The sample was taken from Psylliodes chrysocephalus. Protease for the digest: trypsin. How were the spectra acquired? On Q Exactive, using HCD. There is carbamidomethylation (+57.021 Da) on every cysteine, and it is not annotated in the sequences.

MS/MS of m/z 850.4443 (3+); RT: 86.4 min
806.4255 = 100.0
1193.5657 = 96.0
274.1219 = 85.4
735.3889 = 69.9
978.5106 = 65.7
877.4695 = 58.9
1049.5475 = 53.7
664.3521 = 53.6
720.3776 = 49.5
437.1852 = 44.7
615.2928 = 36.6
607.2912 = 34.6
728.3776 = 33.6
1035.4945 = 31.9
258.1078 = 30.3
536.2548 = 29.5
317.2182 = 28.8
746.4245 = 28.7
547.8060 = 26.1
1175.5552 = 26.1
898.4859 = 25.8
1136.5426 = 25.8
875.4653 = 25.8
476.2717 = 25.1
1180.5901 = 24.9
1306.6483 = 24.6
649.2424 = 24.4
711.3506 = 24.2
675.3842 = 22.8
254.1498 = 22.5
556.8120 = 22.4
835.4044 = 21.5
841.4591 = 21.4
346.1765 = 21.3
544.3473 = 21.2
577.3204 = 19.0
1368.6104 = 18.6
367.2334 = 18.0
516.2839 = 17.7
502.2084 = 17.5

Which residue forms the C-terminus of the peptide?
K = lysine.

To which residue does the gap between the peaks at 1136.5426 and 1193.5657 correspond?
Here the gap is 57.0231, a match for glycine (G) with its residue mass of 57.0215.

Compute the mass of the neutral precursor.
2548.311 Da. Working: subtract the proton mass 1.00728 from the m/z, then multiply by 3.

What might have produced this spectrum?
LCNNLILGITMIGTCEAMNLGIK - 0.90

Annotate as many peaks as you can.
mz,ion
1193.5657,y(11)
274.1219,b(2)
615.2928,b(5)
728.3776,b(6)
1035.4945,y(9)
317.2182,y(3)
746.4245,y(7)
1175.5552,y(11)-H2O
898.4859,b(8)
1136.5426,y(10)
875.4653,y(8)
1306.6483,y(12)
711.3506,b(6)-NH3
675.3842,y(6)
841.4591,b(7)
346.1765,internal ITM
544.3473,y(5)
502.2084,b(4)

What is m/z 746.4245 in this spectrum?
The peak at m/z 746.4245 is assigned to y(7), which represents the last 7 residues (AMNLGIK), charge 1+.

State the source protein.
3-hydroxyisobutyrate dehydrogenase (PSYICH_LOCUS6988, A0A9P0GDR8), residues 187 to 209.

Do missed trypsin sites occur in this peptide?
No site was missed.

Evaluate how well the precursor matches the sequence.
The mass error is +8.8 ppm, as the calculated m/z is 850.4368.